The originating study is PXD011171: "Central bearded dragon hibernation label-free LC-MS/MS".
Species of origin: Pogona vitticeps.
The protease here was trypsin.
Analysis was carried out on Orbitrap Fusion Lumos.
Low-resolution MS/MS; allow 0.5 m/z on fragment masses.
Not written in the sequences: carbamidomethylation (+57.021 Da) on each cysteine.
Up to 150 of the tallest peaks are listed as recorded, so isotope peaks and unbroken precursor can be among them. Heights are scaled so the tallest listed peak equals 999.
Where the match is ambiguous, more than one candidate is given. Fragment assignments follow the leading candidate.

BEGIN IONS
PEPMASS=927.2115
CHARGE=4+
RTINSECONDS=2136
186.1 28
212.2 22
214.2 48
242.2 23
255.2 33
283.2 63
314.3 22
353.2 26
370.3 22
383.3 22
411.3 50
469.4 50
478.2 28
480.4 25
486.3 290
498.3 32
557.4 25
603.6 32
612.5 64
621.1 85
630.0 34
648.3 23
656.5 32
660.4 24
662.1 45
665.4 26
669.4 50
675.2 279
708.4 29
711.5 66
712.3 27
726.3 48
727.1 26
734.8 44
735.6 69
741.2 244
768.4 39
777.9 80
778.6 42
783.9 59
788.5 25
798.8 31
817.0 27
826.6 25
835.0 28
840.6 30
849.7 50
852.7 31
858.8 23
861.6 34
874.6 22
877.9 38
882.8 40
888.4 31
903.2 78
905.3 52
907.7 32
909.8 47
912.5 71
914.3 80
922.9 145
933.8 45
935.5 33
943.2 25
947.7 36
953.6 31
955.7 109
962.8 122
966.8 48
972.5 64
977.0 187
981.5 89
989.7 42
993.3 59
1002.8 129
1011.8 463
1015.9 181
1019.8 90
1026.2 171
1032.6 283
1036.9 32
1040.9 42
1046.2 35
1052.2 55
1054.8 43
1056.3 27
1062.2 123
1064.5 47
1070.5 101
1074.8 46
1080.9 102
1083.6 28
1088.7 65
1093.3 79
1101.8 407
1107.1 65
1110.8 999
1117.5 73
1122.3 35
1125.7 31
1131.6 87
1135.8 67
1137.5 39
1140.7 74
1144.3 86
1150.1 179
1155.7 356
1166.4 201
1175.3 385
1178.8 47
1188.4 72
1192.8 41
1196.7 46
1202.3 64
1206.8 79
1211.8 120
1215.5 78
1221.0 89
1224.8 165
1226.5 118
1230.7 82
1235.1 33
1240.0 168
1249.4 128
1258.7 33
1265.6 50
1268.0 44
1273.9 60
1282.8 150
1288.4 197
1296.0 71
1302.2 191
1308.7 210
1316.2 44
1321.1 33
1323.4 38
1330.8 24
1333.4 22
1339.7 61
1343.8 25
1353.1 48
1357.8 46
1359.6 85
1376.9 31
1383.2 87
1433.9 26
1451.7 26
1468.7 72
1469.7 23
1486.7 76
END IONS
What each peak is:
| m/z | ion |
|---|---|
| 826.6 | y6 |
| 955.7 | y7 +E |
| 1070.5 | y8 +D |
| 1011.8 | y17++ |
| 1062.2 | y18++ +T |
| 1110.8 | y19++ +P |
| 1175.3 | y20++ +E |
| 1224.8 | y21++ +V |
| 1155.7 | y30+++ |
| 242.2 | b2 +QI |
| 370.3 | b3 +Q |
| 498.3 | b4 +Q |
| 1258.7 | b11 |
| 1357.8 | b12 +V |
| 1486.7 | b13 +E |
| 1101.8 | y19-H2O++ |
| 1230.7 | a11 |
| 922.9 | precursor-H2O++++ |
Plausible peptides:
#1 QIQQSNKTNDTVEPTPVQTQGQVNDENRRPQR	highly likely
Monoisotopic mass: 3704.8215 Da
Precursor error: -1.2 ppm
Share of listed intensity explained: 29%
Bonds covered: 11 of 31